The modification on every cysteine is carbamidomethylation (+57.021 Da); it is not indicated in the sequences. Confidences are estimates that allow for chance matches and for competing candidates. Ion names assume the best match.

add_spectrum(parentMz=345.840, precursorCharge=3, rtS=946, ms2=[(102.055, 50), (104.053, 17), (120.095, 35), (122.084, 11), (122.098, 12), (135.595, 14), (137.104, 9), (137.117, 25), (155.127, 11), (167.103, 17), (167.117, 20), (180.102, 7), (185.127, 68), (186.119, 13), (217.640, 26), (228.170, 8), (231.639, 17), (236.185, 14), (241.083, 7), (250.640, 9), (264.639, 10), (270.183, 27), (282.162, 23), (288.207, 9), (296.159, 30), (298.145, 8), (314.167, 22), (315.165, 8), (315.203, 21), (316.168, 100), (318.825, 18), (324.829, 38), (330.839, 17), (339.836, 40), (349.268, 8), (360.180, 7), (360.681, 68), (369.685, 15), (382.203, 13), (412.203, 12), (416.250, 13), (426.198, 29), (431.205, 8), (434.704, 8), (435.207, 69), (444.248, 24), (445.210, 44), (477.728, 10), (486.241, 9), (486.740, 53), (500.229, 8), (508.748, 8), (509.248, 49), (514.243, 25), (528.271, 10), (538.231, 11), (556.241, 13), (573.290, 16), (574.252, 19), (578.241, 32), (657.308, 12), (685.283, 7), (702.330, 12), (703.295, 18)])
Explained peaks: 296.159 -> y5++; 360.681 -> y6++ +E; 426.198 -> y7++ +M; 185.127 -> b2 +LA; 316.168 -> b3 +M; 445.210 -> b4 +E; 574.252 -> b5 +E; 102.055 -> y1-H2O; 444.248 -> y4-H2O; 573.290 -> y5-H2O; 702.330 -> y6-H2O; 167.117 -> b2-H2O; 556.241 -> b5-H2O; 339.836 -> prec-H2O+++; 104.053 -> Imm-M
Peptide: LAMEEDVKT 65%
Observed mass: 1034.498 Da

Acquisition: Sample origin: Homo sapiens. Experimental condition: strain: HCT116; material: cells; extract: HLA class I bound peptides (immunoprecipitation). Fragmentation by HCD.